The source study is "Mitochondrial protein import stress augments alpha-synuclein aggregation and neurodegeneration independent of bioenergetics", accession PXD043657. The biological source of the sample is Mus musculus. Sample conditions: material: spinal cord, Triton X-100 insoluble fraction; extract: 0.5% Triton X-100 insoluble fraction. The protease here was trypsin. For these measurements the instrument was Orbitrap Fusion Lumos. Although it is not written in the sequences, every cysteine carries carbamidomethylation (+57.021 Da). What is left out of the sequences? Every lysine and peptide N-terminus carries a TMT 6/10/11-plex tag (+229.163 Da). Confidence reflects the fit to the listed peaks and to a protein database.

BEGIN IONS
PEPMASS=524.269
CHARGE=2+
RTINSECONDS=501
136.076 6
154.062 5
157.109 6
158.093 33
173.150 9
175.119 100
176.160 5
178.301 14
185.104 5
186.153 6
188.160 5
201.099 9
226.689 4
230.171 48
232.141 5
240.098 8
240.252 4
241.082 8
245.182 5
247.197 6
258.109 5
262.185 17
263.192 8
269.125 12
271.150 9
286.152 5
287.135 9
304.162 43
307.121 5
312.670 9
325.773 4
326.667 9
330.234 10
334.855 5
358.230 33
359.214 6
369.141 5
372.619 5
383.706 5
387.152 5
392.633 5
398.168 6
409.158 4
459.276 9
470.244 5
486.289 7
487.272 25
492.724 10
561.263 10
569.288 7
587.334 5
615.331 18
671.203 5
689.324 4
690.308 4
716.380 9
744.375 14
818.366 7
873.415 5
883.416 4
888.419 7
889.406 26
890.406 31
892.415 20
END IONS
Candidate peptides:
1) QEEGAER (0.75)
Ion assignments:
175.119 y1
304.162 y2
561.263 y5
690.308 y6
358.230 b1
487.272 b2
744.375 b5
873.415 b6
157.109 y1-H2O
158.093 y1-NH3
286.152 y2-H2O
287.135 y2-NH3
470.244 b2-NH3
330.234 a1
459.276 a2
716.380 a5
240.098 int EGA-H2O
258.109 int EGA
387.152 int EEGA
230.171 tag ion